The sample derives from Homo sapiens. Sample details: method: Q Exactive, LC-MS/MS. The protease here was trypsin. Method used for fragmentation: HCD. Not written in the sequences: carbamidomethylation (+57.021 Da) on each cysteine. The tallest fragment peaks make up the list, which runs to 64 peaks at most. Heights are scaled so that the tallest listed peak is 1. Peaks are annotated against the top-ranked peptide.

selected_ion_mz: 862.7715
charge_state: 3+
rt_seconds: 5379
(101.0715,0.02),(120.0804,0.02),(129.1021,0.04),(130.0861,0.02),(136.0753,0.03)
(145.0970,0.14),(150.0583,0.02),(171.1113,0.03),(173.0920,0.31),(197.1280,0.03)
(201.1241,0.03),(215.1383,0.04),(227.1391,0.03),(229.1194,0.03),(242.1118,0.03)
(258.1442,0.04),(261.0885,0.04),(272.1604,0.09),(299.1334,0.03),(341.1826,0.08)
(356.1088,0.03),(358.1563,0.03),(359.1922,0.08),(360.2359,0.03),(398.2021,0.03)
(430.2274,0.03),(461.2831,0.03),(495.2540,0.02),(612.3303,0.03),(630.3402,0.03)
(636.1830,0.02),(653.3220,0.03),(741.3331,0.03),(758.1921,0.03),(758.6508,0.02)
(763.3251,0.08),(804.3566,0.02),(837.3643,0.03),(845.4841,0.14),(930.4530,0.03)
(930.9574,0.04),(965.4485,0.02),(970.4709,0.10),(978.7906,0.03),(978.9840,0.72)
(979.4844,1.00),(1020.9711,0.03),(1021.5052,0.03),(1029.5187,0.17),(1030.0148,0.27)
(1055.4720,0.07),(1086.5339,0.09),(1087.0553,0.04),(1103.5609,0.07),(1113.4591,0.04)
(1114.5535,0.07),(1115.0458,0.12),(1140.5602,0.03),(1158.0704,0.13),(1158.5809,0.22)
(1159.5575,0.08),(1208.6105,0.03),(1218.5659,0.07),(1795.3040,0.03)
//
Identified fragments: 360.2359 [y(3) +GRK], 461.2831 [y(4) +T], 845.4841 [y(8)], 1103.5609 [y(10) +EE], 930.4530 [y(19)²⁺], 978.9840 [y(20)²⁺ +P], 1029.5187 [y(21)²⁺ +T], 1114.5535 [y(23)²⁺ +GL], 1158.0704 [y(24)²⁺ +S], 173.0920 [b(2) +TA], 272.1604 [b(3) +V], 359.1922 [b(4) +S], 630.3402 [b(7) +GLT], 129.1021 [y(1)-H2O], 130.0861 [y(1)-NH3], 1086.5339 [y(10)-NH3], 970.4709 [y(20)-NH3²⁺], 341.1826 [b(4)-H2O], 398.2021 [b(5)-H2O], 612.3303 [b(7)-H2O], 145.0970 [a(2)], 171.1113 [internal-AV], 197.1280 [internal-LT-H2O], 201.1241 [internal-VT], 215.1383 [internal-LT], 242.1118 [internal-PGS], 258.1442 [internal-AVS], 299.1334 [internal-PGSG], 930.9574 [y(19)²⁺ 13C], 979.4844 [y(20)²⁺ 13C], 1030.0148 [y(21)²⁺ 13C], 1115.0458 [y(23)²⁺ 13C], 1158.5809 [y(24)²⁺ 13C]
Ranked matches:
1. TAVSGLTPGSGGLGNVDEEPTSVTGRK: probable, 90%
Calculated mass: 2585.2933 Da; Mass error: -0.2 ppm; Share of listed intensity explained: 80%; Protein: Bridge-like lipid transfer protein family member 1 (BLTP1, Q2LD37); Residues: 4172-4198; Residues the ladder does not order: T1-A2, G5-L6, G9-D17, P20-V23, G25-K27